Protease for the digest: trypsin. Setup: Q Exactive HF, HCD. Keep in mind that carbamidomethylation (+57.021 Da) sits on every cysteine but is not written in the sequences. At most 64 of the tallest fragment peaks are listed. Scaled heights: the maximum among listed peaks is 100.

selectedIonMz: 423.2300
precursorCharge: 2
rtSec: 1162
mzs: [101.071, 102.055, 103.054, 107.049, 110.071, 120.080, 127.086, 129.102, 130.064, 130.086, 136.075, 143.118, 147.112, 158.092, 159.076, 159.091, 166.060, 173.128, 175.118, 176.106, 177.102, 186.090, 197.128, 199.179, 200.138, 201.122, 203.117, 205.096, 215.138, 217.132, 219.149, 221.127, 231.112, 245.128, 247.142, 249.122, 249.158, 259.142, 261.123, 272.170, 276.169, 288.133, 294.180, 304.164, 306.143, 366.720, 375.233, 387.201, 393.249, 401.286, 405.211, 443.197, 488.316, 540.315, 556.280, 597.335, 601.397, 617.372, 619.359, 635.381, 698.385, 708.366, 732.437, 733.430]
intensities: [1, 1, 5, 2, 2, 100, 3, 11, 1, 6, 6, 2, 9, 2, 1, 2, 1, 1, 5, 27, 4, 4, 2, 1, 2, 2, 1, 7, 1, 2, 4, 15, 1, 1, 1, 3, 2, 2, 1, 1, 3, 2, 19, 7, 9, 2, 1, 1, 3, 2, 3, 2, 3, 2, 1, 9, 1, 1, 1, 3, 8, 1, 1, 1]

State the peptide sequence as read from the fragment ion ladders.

Precursor (2+) at m/z 423.2300: neutral mass 844.445 Da.

Beginning at water plus a proton (19.018), read the y ions from the C-terminus:
y1 147.112: +128.094 = K
y2 294.180: +147.068 = F
y3 393.249: +99.069 = V
y4 540.315: +147.066 = F
y5 597.335: +57.020 = G
y6 698.385: +101.050 = T
From the last y ion to the whole peptide (MH+): 147.07 = F

We read the b series from the N-terminus, starting from a proton (1.007):
b2 249.122: +248.115 = perhaps F + T (order unknown)
b3 306.143: +57.021 = G

The peptide in the match is FTGFVFK, at 844.448 Da by calculation.

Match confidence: secure
Peak annotations: imm(F) = 120.080, y_1-H2O = 129.102, y_1-NH3 = 130.086, y_1 = 147.112, internal TG = 159.076, internal GF-CO = 177.102, internal GF = 205.096, internal FV-CO = 219.149, a_2 = 221.127, b_2-H2O = 231.112, internal FV = 247.142, b_2 = 249.122, y_2-H2O = 276.169, b_3-H2O = 288.133, y_2 = 294.180, internal GFV = 304.164, b_3 = 306.143, y_3 = 393.249, internal TGFV = 405.211, y_4 = 540.315, y_5 = 597.335, y_6 = 698.385